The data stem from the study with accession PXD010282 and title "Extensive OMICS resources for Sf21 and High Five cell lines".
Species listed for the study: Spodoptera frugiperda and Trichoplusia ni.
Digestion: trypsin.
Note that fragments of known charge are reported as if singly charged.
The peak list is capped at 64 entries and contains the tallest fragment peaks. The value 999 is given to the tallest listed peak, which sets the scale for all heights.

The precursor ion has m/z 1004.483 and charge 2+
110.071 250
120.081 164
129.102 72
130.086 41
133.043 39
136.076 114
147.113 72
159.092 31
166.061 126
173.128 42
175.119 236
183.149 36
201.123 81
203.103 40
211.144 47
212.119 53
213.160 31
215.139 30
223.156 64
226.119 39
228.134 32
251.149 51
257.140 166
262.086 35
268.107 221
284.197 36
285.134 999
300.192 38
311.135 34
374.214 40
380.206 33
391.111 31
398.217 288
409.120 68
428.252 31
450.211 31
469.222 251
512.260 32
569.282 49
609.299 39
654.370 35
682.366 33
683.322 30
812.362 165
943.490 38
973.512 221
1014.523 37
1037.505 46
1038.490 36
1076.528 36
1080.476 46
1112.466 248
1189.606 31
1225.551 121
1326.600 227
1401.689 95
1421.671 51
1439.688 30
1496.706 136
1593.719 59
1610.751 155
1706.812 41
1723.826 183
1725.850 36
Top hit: FHINGLTIGQDEVDYMR
Reliability: very high
Modifications: none | Monoisotopic mass: 2006.9520 Da | Matched intensity: 68% | Backbone bonds with an ion: 11 of 16 | Neutral mass: 2006.951 Da | Order not shown by the fragments: F1-H2, G9-D11, V13-D14, Y15-M16
Assignments: imm H at 110.071 | imm F at 120.081 | imm Y at 136.076 | y1 at 175.119 | internal-LT at 215.139 | internal-HI-CO at 223.156 | internal-IN at 228.134 | internal-HI at 251.149 | a2 at 257.140 | b2 at 285.134 | b3-H2O at 380.206 | b3 at 398.217 | y3 at 469.222 | b4 at 512.260 | b5 at 569.282 | a6 at 654.370 | b6 at 682.366 | y5 at 683.322 | y6 at 812.362 | y9 at 1112.466 | y10 at 1225.551 | y11 at 1326.600 | y12-H2O at 1421.671 | y12 at 1439.688 | y13 at 1496.706 | y14-NH3 at 1593.719 | y14 at 1610.751 | y15-NH3 at 1706.812 | y15 at 1723.826